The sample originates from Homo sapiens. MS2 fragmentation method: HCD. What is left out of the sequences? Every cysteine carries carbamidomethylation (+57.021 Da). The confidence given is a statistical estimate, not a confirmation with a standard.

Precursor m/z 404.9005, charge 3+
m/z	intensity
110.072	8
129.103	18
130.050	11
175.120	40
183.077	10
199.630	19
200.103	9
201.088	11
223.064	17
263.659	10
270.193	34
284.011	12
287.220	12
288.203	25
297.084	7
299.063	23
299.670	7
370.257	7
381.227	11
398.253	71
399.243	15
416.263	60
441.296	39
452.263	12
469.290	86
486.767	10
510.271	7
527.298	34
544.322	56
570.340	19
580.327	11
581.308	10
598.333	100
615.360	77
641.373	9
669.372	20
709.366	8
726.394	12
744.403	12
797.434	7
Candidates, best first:
1. RLQAEAQQLR | firm
PTMs: none | Calculated mass: 1211.6735 Da | Intensity explained: 84% | Source protein: Hsp90 co-chaperone Cdc37 (CDC37, Q16543) | Position in protein: 83-92 | Organism: Homo sapiens | Observed mass: 1211.680 Da | Stretches of unproven order: R1-L2
Assigned peaks:
| m/z | ion |
|---|---|
| 175.120 | y1 |
| 183.077 | int AE-H2O |
| 199.630 | b3 2+ |
| 200.103 | int QA |
| 201.088 | int AE |
| 270.193 | b2 |
| 288.203 | y2 |
| 299.670 | b5 2+ |
| 370.257 | a3 |
| 381.227 | b3-NH3 |
| 398.253 | b3 |
| 416.263 | y3 |
| 441.296 | a4 |
| 452.263 | b4-NH3 |
| 469.290 | b4 |
| 527.298 | y4-NH3 |
| 544.322 | y4 |
| 570.340 | a5 |
| 580.327 | b5-H2O |
| 581.308 | b5-NH3 |
| 598.333 | b5 |
| 615.360 | y5 |
| 641.373 | a6 |
| 669.372 | b6 |
| 726.394 | y6-H2O |
| 744.403 | y6 |
| 797.434 | b7 |